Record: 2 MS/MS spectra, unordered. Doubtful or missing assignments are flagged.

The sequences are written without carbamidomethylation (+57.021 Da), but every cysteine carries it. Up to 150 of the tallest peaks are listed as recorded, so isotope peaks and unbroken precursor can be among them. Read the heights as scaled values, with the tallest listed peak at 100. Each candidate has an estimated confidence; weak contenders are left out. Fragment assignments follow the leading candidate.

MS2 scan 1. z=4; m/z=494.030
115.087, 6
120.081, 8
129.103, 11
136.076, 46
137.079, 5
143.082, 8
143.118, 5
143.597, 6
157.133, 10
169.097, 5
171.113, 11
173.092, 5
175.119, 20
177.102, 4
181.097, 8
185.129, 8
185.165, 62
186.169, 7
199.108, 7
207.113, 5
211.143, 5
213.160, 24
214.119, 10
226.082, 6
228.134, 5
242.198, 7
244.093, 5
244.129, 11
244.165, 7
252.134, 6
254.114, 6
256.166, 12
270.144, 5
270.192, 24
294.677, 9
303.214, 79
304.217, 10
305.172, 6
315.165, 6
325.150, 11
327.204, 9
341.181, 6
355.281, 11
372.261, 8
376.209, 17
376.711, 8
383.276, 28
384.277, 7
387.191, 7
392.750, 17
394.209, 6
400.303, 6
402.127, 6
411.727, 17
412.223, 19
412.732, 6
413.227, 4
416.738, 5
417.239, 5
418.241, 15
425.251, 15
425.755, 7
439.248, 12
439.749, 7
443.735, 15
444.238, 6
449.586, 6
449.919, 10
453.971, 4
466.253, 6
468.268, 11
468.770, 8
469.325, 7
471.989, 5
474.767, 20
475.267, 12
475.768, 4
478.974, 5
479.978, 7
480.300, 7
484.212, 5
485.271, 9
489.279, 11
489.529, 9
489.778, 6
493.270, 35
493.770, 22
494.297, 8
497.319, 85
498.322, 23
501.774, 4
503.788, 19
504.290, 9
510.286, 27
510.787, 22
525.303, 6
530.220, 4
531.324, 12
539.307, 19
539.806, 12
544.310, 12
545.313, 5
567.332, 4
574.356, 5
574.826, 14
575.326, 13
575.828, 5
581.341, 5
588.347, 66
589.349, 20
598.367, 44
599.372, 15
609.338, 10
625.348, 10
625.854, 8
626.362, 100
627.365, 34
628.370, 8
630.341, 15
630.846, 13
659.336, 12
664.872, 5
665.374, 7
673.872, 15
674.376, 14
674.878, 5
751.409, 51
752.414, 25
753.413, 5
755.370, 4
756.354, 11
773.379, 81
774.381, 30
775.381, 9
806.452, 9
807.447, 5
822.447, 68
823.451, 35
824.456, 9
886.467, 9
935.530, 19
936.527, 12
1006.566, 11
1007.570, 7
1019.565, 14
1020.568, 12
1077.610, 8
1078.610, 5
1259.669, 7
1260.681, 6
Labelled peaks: 115.087 = int(AA-CO), 136.076 = imm Y, 137.079 = imm Y isotope, 143.082 = int(AA), 143.118 = int(GL-CO), 143.597 = y2-NH3++, 157.133 = int(AI-CO), 171.113 = int(GL), 173.092 = int(TA), 175.119 = y1, 181.097 = int(PT-H2O), 185.129 = int(AI), 199.108 = int(PT), 214.119 = int(AAA), 226.082 = int(NE-H2O), 228.134 = int(IN), 242.198 = a2, 244.093 = int(NE), 244.129 = int(DK), 252.134 = int(PTA-H2O), 256.166 = int(AAI), 270.144 = int(PTA), 270.192 = b2, 294.677 = y5++, 303.214 = y2, 304.217 = y2 isotope, 305.172 = b5-NH3++, 315.165 = int(TAAA), 327.204 = int(AAAI), 341.181 = int(PTAA), 355.281 = a3, 376.209 = y6++, 376.711 = y6++ isotope, 383.276 = b3, 384.277 = b3 isotope, 411.727 = y7++, 418.241 = y3, 439.248 = b8-H2O++, 439.749 = b8-H2O++ isotope, 449.586 = y13+++, 449.919 = y13+++ isotope, 468.268 = y8++, 468.770 = y8++ isotope, 469.325 = a4, 474.767 = b9-H2O++, 475.267 = b9-H2O++ isotope, 475.768 = b9-H2O++ 2nd isotope, 489.279 = precursor-H2O++++, 489.529 = precursor-H2O++++ isotope, 489.778 = precursor-H2O++++ 2nd isotope, 497.319 = b4, 498.322 = b4 isotope, 503.788 = y9++, 504.290 = y9++ isotope, 510.286 = b10-H2O++, 510.787 = b10-H2O++ isotope, 525.303 = int(PTAAAI), 531.324 = y4, 539.307 = y10++, 539.806 = y10++ isotope, 574.826 = y11++, 575.326 = y11++ isotope, 575.828 = y11++ 2nd isotope, 588.347 = y5, 589.349 = y5 isotope, 598.367 = a5, 599.372 = a5 isotope, 609.338 = b5-NH3, 625.348 = y12++, 625.854 = y12++ isotope, 626.362 = b5, 627.365 = b5 isotope, 628.370 = b5 2nd isotope, 664.872 = y13-H2O++, 665.374 = y13-H2O++ isotope, 673.872 = y13++, 674.376 = y13++ isotope, 674.878 = y13++ 2nd isotope, 751.409 = y6, 752.414 = y6 isotope, 753.413 = y6 2nd isotope, 806.452 = b7-H2O, 822.447 = y7, 823.451 = y7 isotope, 824.456 = y7 2nd isotope, 935.530 = y8, 936.527 = y8 isotope, 1006.566 = y9, 1007.570 = y9 isotope, 1019.565 = b10-H2O, 1020.568 = b10-H2O isotope, 1077.610 = y10, 1078.610 = y10 isotope
Best hit: RIINEPTAAAIAYGLDKR at M+1 (probable)
Intensity explained: 70% | Protein: Endoplasmic reticulum chaperone BiP (HSPA5, P11021) | Organism: Homo sapiens | Order not fixed by the main ion series: R1-I2

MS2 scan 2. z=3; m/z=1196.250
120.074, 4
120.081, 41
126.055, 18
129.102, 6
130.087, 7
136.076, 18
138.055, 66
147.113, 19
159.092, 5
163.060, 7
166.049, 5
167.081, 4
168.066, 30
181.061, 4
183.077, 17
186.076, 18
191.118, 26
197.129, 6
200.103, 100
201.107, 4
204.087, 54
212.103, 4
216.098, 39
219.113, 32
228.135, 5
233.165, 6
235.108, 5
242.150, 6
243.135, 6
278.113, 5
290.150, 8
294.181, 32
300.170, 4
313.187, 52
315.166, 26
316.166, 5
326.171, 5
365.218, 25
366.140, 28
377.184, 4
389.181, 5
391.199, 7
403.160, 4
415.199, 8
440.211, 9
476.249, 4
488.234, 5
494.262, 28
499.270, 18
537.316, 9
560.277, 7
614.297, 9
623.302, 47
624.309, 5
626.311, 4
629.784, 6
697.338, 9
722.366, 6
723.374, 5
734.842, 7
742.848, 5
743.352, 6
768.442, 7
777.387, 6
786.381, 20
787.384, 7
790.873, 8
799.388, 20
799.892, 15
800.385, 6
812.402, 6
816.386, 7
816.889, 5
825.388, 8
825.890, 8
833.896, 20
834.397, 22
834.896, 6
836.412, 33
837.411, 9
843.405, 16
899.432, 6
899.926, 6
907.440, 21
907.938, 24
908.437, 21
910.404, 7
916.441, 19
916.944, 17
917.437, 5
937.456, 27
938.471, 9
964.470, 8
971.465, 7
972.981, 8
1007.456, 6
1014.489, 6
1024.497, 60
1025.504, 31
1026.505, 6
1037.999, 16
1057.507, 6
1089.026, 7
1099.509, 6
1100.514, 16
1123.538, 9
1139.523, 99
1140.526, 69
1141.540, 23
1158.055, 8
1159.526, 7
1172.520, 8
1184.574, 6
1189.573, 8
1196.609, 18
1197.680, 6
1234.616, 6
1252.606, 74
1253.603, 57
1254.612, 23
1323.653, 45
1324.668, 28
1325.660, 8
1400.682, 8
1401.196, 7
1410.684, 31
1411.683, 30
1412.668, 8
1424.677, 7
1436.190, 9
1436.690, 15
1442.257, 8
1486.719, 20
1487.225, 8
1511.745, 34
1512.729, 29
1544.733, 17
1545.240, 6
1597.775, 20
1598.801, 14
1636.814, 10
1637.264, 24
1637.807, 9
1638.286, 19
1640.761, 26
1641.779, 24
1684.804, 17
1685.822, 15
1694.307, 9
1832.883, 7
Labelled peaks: 120.081 = imm F, 129.102 = y1-H2O, 130.087 = y1-NH3, 147.113 = y1, 290.150 = int(AFA), 294.181 = y2, 315.166 = int(NLS), 365.218 = y3, 476.249 = y4-H2O, 494.262 = y4, 623.302 = y5, 624.309 = y5 isotope, 697.338 = y13-NH3++, 722.366 = y6, 723.374 = y6 isotope, 734.842 = b13-H2O++, 836.412 = y7, 837.411 = y7 isotope, 937.456 = y8, 1007.456 = y9-NH3, 1024.497 = y9, 1025.504 = y9 isotope, 1026.505 = y9 2nd isotope, 1089.026 = b19++, 1123.538 = b20-H2O++, 1139.523 = y10, 1140.526 = y10 isotope, 1141.540 = y10 2nd isotope, 1234.616 = y11-H2O, 1252.606 = y11, 1253.603 = y11 isotope, 1254.612 = y11 2nd isotope, 1323.653 = y12, 1410.684 = y13, 1411.683 = y13 isotope, 1424.677 = b26-NH3++, 1511.745 = y14, 1640.761 = y15
Best hit: PTDEARAFAEK(+42.01)NNLSFIETSALDSTNVEEAFK (likely); or (+42.01)-PTDEARAFAEKNNLSFIETSALDSTNVEEAFK (unlikely)
Protein: Ras-related protein Rab-11B (RAB11B, Q15907) | Organism: Homo sapiens

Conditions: Origin (species): Homo sapiens. The spectra were recorded with HCD fragmentation.